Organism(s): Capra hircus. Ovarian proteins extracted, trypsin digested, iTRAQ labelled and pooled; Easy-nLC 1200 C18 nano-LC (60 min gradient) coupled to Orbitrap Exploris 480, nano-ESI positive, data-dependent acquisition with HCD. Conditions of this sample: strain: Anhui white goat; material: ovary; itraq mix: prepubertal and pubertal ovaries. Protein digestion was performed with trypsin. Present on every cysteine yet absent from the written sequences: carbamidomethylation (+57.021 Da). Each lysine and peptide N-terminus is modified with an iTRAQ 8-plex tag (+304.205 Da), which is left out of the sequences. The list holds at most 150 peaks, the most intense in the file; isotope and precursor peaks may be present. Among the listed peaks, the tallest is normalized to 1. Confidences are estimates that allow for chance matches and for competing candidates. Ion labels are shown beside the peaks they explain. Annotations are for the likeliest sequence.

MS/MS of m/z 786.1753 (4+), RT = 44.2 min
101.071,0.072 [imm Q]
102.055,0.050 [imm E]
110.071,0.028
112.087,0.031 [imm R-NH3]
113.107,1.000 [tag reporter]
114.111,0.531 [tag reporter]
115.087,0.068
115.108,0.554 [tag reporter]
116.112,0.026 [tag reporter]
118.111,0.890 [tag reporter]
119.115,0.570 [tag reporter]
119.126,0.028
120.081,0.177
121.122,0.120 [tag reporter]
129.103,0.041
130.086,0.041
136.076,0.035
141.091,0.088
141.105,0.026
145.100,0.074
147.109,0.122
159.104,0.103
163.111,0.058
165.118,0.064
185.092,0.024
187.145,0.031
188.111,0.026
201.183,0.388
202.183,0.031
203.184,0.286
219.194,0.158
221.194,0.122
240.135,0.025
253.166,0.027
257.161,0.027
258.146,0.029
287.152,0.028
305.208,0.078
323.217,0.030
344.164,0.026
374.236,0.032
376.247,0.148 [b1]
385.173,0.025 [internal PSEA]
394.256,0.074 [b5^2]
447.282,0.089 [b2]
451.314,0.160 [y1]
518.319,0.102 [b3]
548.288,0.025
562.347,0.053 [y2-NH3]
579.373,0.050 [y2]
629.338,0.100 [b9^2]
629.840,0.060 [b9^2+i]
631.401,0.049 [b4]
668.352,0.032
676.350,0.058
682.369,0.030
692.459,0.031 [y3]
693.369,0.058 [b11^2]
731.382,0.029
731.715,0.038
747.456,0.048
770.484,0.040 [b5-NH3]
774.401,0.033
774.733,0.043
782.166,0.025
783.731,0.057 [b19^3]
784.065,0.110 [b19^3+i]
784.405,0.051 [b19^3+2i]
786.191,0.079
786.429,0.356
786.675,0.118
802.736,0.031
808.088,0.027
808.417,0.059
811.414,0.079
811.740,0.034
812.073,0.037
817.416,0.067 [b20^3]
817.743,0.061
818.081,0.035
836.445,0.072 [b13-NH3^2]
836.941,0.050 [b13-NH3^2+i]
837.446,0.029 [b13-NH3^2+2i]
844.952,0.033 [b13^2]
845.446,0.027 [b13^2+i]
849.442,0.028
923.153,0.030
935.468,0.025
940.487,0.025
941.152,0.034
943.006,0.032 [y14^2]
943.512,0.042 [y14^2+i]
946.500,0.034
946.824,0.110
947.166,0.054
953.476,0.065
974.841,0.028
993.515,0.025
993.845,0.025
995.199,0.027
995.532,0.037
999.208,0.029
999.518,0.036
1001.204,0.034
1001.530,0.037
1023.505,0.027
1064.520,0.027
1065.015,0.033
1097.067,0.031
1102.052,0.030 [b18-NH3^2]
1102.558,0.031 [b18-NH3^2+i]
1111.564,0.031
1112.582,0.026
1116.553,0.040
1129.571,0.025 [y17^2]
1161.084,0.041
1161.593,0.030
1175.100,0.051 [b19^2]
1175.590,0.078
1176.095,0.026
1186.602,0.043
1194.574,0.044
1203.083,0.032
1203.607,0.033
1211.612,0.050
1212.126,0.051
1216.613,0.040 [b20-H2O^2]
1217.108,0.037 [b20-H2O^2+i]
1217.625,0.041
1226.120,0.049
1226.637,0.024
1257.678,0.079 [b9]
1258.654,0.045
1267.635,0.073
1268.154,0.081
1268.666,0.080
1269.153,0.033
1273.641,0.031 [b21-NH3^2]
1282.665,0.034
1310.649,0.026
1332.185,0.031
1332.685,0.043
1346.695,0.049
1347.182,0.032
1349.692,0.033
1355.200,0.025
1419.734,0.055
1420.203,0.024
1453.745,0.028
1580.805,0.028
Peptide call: AAALRPEEDGAFRPSEAFETLQK
ID confidence: almost certain
Could also be: n/a
Monoisotopic mass: 3140.6716 Da
Cleavages seen: 13 of 22
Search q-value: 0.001
Observed mass: 3140.672 Da
Stretches of unproven order: E7-D9, G10-A11, F12-R13, P14-E19